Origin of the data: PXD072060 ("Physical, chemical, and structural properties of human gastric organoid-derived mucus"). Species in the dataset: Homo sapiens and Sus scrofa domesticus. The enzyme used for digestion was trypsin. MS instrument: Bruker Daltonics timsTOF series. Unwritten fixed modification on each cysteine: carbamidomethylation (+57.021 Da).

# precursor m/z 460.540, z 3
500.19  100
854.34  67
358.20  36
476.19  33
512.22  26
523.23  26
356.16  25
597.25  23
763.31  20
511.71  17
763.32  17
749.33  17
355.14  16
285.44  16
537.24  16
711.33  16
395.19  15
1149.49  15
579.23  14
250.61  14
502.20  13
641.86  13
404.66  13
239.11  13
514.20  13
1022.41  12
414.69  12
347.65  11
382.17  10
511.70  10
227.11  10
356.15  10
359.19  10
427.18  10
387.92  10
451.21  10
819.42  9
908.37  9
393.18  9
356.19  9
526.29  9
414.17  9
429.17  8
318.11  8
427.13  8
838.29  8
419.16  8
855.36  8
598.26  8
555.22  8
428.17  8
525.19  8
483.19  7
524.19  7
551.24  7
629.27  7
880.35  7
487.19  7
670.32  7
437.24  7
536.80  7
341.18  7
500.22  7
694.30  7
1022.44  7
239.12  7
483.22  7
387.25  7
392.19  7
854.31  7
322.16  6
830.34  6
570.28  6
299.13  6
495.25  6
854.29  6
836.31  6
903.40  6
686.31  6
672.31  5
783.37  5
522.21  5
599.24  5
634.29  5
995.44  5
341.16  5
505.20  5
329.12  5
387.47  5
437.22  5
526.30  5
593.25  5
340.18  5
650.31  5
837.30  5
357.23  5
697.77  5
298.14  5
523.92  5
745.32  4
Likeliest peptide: THTCPPCPAPEL
Certainty: 99%
Modified residues: only the fixed ones; Theoretical neutral mass: 1378.6010 Da; Backbone bonds with an ion: 7 of 11; Neutral mass: 1378.598 Da; Specificity: one end was not made by the enzyme; Order taken from the database: T1-H2, T3-C4, P10-L12
Ions assigned:
| m/z | ion |
|---|---|
| 358.20 | y3 |
| 526.29 | y5 |
| 686.31 | y6 |
| 783.37 | y7 |
| 239.11 | b2 |
| 500.19 | b4 |
| 597.25 | b5 |
| 299.13 | b5 2+ |
| 694.30 | b6 |
| 347.65 | b6 2+ |
| 854.34 | b7 |
| 476.19 | b8 2+ |
| 1022.41 | b9 |
| 511.71 | b9 2+ |
| 1022.44 | y9-H2O |
| 579.23 | b5-H2O |
| 836.31 | b7-H2O |
| 551.24 | b10-H2O 2+ |
| 298.14 | internal APE |
| 523.23 | internal PPCPA |